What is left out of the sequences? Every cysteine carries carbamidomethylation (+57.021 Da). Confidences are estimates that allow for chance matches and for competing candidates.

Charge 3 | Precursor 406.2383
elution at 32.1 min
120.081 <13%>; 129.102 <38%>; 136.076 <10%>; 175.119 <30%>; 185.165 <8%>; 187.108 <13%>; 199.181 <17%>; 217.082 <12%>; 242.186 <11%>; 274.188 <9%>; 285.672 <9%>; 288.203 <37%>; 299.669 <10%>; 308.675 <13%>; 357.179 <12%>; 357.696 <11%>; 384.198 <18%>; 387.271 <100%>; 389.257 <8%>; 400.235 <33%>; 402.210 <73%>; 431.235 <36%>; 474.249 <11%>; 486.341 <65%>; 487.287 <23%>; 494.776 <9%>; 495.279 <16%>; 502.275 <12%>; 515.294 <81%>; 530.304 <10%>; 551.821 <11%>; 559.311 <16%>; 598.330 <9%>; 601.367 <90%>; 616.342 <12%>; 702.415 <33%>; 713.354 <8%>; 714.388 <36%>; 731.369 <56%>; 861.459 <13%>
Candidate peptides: {"RSGTLTDVVLR": "high"}
Elemental formula: C51H93N17O17 | Error: -0.4 ppm | Explained intensity: 69% | Neutral mass: 1215.693 Da | Residues whose order the peaks leave open: R1-S2, G3-T4
Assignments: 175.119 (y1), 288.203 (y2), 387.271 (y3), 486.341 (y4), 601.367 (y5), 702.415 (y6), 487.287 (y9++), 402.210 (b4), 515.294 (b5), 616.342 (b6), 308.675 (b6++), 731.369 (b7), 384.198 (b4-H2O), 598.330 (b6-H2O), 299.669 (b6-H2O++), 713.354 (b7-H2O), 357.179 (b7-H2O++), 400.235 (precursor-H2O+++), 217.082 (int(TD))

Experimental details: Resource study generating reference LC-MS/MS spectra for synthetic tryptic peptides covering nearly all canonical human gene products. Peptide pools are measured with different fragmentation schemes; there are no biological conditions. Conditions of this sample: run type: standard. Fragmentation mode: HCD. No biological sample was used; the peptides were synthesised.